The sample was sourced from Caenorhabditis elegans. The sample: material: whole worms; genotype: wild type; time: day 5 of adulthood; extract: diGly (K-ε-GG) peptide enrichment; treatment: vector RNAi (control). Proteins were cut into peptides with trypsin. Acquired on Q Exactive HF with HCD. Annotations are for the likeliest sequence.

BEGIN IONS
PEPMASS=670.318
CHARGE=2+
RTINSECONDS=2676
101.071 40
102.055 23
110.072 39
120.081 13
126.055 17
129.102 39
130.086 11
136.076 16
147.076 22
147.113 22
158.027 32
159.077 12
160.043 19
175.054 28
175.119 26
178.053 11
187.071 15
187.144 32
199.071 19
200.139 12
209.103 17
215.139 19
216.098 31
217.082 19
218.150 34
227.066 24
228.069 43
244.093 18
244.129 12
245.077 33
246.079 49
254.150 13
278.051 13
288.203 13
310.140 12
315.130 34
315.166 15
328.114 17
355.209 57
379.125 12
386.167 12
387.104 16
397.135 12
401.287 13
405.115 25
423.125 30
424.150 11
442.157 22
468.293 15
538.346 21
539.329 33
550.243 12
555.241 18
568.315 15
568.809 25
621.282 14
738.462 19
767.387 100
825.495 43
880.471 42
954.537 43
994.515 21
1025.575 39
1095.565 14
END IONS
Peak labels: y1 +K 147.113 | y2 +A 218.150 | y3 +H 355.209 | y4 +I 468.293 | y5 +A 539.329 | y6 +C(+125.05) 767.387 | y7 +L 880.471 | y8 +N 994.515 | y9 +T 1095.565 | b2 +ED 245.077 | y1-H2O 129.102 | y1-NH3 130.086 | y2-H2O 200.139 | b2-H2O 227.066 | b3-H2O 328.114 | b4-H2O 442.157 | b5-H2O 555.241 | a1 102.055 | a2 217.082 | internal C(+125.05)AIH 550.243 | imm. H 110.072
Likeliest peptide: EDTNLC(+125.05)AIHAK
Confidence: almost certain, 99%
Next best: none found
Modifications: N-ethylmaleimide on C6 | Chemical formula: C56H90N16O20S | Matched intensity: 39% | Bond coverage: 9 of 10 | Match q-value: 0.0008 | Precursor neutral mass: 1338.621 Da | Specificity: one end was not made by the enzyme